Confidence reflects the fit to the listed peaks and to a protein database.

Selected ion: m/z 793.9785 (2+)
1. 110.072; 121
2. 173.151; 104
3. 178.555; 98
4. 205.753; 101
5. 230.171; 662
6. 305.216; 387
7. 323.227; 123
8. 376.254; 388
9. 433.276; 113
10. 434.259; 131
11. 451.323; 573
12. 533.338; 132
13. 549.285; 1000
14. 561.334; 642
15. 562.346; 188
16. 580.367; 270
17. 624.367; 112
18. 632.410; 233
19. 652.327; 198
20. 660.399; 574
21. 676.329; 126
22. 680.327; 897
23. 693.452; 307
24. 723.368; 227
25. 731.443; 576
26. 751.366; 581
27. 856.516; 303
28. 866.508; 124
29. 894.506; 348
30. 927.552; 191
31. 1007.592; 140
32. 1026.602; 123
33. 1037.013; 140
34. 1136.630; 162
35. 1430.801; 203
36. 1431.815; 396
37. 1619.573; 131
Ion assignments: 451.323 -> y1+; 580.367 -> y2+; 693.452 -> y3+; 856.516 -> y4+; 927.552 -> y5+; 376.254 -> b1+; 433.276 -> b2+; 561.334 -> b3+; 660.399 -> b4+; 731.443 -> b5+; 894.506 -> b6+; 1007.592 -> b7+; 1136.630 -> b8+; 533.338 -> a3+; 632.410 -> a4+; 866.508 -> a6+; 305.216 -> tag ion
Peptide matches: {"[+304.2071]-AGQVAYLEK[+304.2071]": "99%"}
Mass error: +6.3 ppm | Intensity explained: 49% | Bond coverage: 8 of 8 | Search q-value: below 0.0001 | Order not shown by the fragments: none

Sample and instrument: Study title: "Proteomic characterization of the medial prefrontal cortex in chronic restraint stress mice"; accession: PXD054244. The specimen is from Mus musculus. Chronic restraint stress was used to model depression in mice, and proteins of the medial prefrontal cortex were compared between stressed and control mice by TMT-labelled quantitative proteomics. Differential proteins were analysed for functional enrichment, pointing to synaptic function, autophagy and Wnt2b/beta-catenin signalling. Enzymatic digestion was performed using trypsin. Instrument | Orbitrap Fusion Lumos.